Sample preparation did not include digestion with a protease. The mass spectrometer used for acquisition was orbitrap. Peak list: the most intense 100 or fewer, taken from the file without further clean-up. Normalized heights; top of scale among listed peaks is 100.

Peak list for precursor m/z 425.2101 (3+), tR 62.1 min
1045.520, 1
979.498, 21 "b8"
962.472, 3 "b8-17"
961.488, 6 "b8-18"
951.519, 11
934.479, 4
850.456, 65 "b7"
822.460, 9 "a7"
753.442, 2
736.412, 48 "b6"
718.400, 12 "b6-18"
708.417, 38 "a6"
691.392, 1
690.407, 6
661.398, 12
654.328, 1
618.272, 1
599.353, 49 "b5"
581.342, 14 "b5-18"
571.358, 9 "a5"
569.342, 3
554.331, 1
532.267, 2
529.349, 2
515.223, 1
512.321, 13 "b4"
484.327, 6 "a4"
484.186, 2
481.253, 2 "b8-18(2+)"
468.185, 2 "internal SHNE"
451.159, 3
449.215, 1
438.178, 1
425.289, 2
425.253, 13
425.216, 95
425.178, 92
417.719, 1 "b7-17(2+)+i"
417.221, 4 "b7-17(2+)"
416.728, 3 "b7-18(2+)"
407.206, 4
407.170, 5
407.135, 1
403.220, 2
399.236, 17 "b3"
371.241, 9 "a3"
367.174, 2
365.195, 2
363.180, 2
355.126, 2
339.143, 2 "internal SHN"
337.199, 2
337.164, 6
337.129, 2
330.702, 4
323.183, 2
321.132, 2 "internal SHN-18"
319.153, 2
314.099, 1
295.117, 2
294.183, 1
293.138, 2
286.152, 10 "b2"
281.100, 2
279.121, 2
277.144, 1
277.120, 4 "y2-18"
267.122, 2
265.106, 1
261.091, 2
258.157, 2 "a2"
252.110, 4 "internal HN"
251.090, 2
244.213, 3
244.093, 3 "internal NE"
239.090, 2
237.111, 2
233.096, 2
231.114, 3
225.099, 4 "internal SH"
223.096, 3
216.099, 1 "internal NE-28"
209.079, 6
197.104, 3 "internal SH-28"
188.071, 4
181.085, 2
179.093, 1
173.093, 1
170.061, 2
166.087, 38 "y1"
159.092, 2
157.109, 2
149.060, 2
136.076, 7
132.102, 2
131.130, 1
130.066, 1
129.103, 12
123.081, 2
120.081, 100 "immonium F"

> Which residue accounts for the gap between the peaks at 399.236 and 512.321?
With a residue mass of 113.084, leucine or isoleucine (L/I) matches the gap of 113.085.

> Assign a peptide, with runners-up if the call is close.
RELLSHNEEF
ID confidence: secure

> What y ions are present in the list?
y1.

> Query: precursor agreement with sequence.
That is an error of -1.1 ppm, since the calculated m/z is 425.2106.